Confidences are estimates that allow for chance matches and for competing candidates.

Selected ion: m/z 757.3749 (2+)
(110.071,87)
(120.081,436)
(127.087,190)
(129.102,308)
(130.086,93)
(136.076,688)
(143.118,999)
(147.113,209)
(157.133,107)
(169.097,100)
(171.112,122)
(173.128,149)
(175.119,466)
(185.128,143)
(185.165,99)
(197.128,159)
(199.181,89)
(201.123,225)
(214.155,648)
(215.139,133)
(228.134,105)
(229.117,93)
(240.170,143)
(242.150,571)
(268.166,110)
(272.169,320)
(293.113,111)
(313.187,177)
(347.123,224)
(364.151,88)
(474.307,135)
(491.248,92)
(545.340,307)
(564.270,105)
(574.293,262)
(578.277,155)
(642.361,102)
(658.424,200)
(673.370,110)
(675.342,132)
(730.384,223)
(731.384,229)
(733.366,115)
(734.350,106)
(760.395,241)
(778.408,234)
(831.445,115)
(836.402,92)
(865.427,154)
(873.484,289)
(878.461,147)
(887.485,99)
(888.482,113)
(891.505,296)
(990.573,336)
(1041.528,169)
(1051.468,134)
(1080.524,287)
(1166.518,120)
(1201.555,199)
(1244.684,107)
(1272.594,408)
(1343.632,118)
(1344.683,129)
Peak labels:
y1	147.113
y8	878.461
y9	1041.528
y10	1201.555
y11	1272.594
y12	1343.632
b1	171.112
b2	242.150
b3	313.187
y1-18	129.102
y1-17	130.086
a1	143.118
a2	214.155
immonium Y	136.076
Rank 1: [+57.0215]-LAAC[+57.0215]YMESLASLK [0.80]

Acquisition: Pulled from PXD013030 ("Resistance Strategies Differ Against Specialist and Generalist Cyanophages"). Sample conditions: organism: Synechococcus; treatment: uninfected. The proteins were cleaved with trypsin. Instrument: Q Exactive, HCD.